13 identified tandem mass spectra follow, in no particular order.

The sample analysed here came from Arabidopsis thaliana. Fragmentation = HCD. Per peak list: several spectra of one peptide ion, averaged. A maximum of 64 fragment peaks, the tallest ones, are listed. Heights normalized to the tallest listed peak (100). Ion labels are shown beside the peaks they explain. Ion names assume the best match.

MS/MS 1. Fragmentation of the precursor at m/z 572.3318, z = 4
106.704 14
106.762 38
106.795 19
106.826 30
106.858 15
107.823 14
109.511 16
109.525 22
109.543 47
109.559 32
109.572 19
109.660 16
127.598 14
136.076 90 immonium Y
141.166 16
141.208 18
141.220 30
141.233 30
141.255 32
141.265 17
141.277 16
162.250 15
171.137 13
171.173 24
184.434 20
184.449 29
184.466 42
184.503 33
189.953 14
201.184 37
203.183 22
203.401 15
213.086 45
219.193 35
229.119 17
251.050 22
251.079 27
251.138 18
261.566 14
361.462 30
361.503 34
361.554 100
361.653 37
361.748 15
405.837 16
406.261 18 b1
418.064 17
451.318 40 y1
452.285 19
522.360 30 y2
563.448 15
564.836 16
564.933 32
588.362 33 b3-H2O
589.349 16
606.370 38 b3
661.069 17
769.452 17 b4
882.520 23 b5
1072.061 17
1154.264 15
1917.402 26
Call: [+304.2054]-TLSYLPDLTDVELAK[+304.2054]
Certainty: 90%
Cleavages seen: 6 of 14 | From protein: Ribulose bisphosphate carboxylase small subunit 1B, chloroplastic (RBCS-1B, P10796) | Protein's organism: Arabidopsis thaliana

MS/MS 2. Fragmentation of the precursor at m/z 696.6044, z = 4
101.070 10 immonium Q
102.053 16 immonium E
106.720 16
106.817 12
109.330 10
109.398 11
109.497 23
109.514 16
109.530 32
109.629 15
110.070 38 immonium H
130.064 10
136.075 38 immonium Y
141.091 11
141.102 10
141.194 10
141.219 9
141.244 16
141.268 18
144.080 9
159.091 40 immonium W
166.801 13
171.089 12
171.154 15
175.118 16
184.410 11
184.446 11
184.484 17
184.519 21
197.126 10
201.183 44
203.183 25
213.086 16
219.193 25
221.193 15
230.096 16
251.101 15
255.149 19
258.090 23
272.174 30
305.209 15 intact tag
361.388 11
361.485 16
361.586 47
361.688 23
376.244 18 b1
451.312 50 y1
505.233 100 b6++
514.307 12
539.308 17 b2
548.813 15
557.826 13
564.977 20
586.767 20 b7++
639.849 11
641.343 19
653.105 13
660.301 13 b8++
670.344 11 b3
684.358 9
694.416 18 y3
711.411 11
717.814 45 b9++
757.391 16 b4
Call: [+304.2054]-AYMSHDYFDAELTQLGWK[+304.2054]
Certainty: 99%
Cleavages seen: 10 of 17 | From protein: Phosphoglycerate mutase-like protein 1 (At5g64460, Q9FGF0) | Protein's organism: Arabidopsis thaliana

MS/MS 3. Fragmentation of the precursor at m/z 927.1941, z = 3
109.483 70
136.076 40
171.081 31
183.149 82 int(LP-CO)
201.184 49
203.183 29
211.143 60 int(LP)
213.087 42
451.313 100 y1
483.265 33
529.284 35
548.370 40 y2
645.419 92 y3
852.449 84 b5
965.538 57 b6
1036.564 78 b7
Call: [+304.2054]-NTFANLALPLFSMAEPLPPK[+304.2054]
Certainty: 90%
Cleavages seen: 6 of 19 | From protein: Ubiquitin-activating enzyme E1 1 (UBA1, P93028) | Protein's organism: Arabidopsis thaliana

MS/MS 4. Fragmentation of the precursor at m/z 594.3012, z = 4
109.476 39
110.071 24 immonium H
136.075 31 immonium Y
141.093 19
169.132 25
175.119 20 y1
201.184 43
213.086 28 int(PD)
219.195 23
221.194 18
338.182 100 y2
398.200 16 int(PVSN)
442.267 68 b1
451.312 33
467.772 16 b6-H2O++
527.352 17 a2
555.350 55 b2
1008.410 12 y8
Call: [+304.2054]-HLPVSNISDVPDLDDDYR
Certainty: 90%
Cleavages seen: 5 of 17 | From protein: 1-aminocyclopropane-1-carboxylate oxidase 4 (ACO4, Q06588) | Protein's organism: Arabidopsis thaliana

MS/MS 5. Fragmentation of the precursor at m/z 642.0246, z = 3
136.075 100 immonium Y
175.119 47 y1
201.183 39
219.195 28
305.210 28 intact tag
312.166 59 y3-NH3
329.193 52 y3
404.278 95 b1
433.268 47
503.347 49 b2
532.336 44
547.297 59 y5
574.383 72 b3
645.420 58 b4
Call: [+304.2054]-VVAALGYDNGIFAPGR
Certainty: 90%
Cleavages seen: 7 of 15

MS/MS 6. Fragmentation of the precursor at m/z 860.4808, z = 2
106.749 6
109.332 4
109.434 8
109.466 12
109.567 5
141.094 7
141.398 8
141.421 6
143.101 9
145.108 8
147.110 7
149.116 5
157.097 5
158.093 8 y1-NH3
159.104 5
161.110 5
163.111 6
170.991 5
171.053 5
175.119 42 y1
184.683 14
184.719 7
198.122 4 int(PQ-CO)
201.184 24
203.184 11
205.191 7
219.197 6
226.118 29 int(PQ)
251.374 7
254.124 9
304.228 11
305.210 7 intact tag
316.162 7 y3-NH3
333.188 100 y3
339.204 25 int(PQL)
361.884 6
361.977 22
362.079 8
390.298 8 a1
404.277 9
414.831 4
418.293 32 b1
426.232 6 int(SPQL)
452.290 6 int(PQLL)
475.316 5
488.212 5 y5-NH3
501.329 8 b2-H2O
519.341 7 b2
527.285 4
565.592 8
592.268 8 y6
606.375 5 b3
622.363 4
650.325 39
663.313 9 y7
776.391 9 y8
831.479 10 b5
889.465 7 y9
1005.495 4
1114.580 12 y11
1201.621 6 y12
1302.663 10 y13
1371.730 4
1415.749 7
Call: [+304.2054]-LTSPQLLASGDGTR
Certainty: 99%
Cleavages seen: 9 of 13

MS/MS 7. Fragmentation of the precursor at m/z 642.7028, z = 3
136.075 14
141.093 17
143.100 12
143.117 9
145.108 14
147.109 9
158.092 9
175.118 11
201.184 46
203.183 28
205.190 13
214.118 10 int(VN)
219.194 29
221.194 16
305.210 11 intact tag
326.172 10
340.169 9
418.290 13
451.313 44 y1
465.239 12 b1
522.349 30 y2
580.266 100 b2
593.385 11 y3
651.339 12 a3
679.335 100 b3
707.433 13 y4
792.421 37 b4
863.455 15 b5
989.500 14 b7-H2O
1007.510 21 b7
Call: [+304.2054]-C[+57.0215]DVIASGIVNAAK[+304.2054]
Certainty: 99%
Cleavages seen: 10 of 12 | From protein: Succinate--CoA ligase [ADP-forming] subunit beta, mitochondrial (At2g20420, O82662) | Protein's organism: Arabidopsis thaliana

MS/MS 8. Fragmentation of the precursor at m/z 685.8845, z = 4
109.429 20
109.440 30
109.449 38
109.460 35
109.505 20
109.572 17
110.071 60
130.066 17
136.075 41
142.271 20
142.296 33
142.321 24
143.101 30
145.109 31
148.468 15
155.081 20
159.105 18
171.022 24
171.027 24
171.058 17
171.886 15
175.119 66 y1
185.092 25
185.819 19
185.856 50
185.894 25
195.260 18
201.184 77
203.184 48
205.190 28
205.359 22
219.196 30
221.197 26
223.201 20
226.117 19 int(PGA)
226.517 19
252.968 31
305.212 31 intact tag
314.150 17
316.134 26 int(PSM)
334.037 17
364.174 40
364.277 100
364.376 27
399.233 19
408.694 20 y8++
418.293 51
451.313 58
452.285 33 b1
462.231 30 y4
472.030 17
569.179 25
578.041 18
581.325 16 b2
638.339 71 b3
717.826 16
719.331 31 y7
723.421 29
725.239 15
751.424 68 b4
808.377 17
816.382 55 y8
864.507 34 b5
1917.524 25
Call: [+304.2054]-FEGILLK[+304.2054]PSMVTPGAEATDR
Certainty: 90%
Cleavages seen: 9 of 19 | From protein: Fructose-bisphosphate aldolase 1, chloroplastic (FBA1, Q9SJU4) | Protein's organism: Arabidopsis thaliana

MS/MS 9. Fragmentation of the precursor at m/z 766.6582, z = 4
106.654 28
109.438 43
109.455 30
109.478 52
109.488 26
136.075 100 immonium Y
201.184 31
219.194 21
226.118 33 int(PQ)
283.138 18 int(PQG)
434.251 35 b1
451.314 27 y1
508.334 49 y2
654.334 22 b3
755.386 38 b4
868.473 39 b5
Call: [+304.2054]-EGYTLYC[+57.0215]TVLFFSPQGQFLGK[+304.2054]
Certainty: 90%
Cleavages seen: 6 of 20 | From protein: Nitrilase 1 (NIT1, P32961) | Protein's organism: Arabidopsis thaliana

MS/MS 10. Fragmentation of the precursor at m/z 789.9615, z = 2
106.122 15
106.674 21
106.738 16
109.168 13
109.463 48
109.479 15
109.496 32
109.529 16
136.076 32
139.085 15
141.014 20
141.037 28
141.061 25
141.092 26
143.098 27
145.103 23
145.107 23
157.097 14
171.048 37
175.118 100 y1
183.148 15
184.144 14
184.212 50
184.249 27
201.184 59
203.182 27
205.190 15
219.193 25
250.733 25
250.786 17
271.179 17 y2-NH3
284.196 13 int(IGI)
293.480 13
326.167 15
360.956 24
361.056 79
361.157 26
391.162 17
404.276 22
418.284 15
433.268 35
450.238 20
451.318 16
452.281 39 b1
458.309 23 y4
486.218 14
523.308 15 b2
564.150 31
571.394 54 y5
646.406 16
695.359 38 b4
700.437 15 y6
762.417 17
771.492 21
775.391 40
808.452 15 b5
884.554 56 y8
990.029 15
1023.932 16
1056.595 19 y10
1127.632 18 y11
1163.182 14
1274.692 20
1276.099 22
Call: [+304.2054]-FAGDIAEIGIIR
Certainty: 99%
Cleavages seen: 8 of 11 | From protein: Protease Do-like 2, chloroplastic (DEGP2, O82261) | Protein's organism: Arabidopsis thaliana

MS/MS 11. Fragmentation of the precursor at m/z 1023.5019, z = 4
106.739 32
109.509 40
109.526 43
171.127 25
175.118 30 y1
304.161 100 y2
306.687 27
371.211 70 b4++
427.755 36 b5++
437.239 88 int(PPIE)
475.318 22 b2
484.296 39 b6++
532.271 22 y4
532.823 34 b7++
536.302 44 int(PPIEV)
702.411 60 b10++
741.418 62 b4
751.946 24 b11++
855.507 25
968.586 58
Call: [+304.2054]-GLHEILPPIEVVVGSISNADPAC[+57.0215]PDEWEDDLDER
Certainty: 90%
Cleavages seen: 10 of 33 | From protein: Magnesium-chelatase subunit ChlD, chloroplastic (CHLD, Q9SJE1) | Protein's organism: Arabidopsis thaliana

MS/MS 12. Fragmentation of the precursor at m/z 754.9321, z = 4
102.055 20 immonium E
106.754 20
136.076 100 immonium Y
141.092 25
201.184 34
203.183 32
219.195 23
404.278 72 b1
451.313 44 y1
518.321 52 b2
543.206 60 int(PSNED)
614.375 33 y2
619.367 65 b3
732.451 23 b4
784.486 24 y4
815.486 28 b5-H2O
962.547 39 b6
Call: [+304.2054]-VNTLTELPSNEDLLILYGLYK[+304.2054]
Certainty: 90%
Cleavages seen: 8 of 20 | From protein: Acyl-CoA-binding domain-containing protein 6 (ACBP6, P57752) | Protein's organism: Arabidopsis thaliana

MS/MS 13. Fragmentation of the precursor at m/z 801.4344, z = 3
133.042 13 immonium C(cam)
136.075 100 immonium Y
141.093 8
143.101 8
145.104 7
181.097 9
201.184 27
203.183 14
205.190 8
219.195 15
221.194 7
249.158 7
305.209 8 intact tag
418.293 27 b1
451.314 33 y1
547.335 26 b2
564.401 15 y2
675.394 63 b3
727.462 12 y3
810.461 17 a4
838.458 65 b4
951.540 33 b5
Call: [+304.2054]-LEQYIYC[+57.0215]SSAGVYLK[+304.2054]
Certainty: 99%
Cleavages seen: 8 of 14 | From protein: Chloroplast stem-loop binding protein of 41 kDa b, chloroplastic (CSP41B, Q9SA52) | Protein's organism: Arabidopsis thaliana